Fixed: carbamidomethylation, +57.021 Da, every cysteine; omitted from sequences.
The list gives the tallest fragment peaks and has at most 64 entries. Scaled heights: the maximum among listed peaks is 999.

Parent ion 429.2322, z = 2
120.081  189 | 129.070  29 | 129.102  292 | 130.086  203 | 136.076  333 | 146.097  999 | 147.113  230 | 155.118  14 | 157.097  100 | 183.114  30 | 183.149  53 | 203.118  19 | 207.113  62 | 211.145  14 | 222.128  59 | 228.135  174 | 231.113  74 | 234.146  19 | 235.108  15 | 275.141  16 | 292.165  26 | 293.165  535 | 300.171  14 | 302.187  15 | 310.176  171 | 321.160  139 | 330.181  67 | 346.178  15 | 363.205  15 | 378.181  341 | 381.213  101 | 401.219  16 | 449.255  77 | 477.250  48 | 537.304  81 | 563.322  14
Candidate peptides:
1) (+26.02)-FFGVAYK [probable]
Modified residues: an acetaldehyde adduct on the N-terminus
Mass error: +1.8 ppm
Cleavages seen: 5 of 6
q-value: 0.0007
Observed mass: 856.450 Da
Ion assignments:
120.081  189 = immonium F | 129.070  29 = unassigned | 129.102  292 = y1-H2O | 130.086  203 = y1-NH3 | 136.076  333 = immonium Y | 146.097  999 = a1 | 147.113  230 = y1 | 155.118  14 = unassigned | 157.097  100 = int(GV) | 183.114  30 = unassigned | 183.149  53 = unassigned | 203.118  19 = unassigned | 207.113  62 = int(AY-CO) | 211.145  14 = unassigned | 222.128  59 = unassigned | 228.135  174 = int(GVA) | 231.113  74 = unassigned | 234.146  19 = unassigned | 235.108  15 = int(AY) | 275.141  16 = unassigned | 292.165  26 = y2-H2O | 293.165  535 = a2 | 300.171  14 = unassigned | 302.187  15 = unassigned | 310.176  171 = y2 | 321.160  139 = b2 | 330.181  67 = unassigned | 346.178  15 = unassigned | 363.205  15 = y3-H2O | 378.181  341 = b3 | 381.213  101 = y3 | 401.219  16 = unassigned | 449.255  77 = a4 | 477.250  48 = b4 | 537.304  81 = y5 | 563.322  14 = unassigned

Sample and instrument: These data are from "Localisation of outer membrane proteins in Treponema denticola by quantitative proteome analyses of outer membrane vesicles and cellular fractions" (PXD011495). The sample under study is from Treponema denticola ATCC 35405. Conditions of this sample: strain: ATCC 35405. The proteins had been digested by trypsin. The peptide ions were fragmented by HCD; the mass spectrometer was Q Exactive.